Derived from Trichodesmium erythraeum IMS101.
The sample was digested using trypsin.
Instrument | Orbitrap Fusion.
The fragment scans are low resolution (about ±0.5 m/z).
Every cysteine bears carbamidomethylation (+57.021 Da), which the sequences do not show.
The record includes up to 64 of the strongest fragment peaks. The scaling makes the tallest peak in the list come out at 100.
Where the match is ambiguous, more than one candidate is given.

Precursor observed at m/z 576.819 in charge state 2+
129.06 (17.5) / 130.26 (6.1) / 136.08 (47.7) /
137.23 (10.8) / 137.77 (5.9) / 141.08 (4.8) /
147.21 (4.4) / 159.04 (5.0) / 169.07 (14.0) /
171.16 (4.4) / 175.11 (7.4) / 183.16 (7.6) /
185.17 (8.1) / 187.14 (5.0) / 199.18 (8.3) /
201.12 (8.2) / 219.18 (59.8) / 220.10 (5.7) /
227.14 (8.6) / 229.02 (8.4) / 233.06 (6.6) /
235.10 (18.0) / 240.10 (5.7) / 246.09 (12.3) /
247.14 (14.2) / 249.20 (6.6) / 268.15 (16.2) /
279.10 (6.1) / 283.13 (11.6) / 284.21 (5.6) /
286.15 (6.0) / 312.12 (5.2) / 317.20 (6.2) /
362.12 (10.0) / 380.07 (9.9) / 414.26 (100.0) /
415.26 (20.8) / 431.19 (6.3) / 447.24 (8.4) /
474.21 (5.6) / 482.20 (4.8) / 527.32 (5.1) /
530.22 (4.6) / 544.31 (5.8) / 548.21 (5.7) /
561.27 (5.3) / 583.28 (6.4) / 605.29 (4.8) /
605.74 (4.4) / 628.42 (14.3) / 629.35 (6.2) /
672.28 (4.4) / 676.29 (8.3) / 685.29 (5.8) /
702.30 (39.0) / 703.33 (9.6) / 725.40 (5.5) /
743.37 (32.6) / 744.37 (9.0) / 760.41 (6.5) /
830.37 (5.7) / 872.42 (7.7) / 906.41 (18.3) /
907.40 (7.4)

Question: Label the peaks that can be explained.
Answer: y1 +K 147.21, y2 +V 246.09, y3 +A 317.20, y4 +P 414.26, y6 +TI 628.42, y7 +D 743.37, y8 +Y 906.41, b2 +VF 247.14, b8 907.40, y1-18 129.06, y7-18 725.40, b2-18 229.02, a2 219.18, imm Y 136.08, y4 M+1 415.26, y6 M+1 629.35, y7 M+1 744.37

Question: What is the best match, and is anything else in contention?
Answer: VFYDTIPAVK [99%]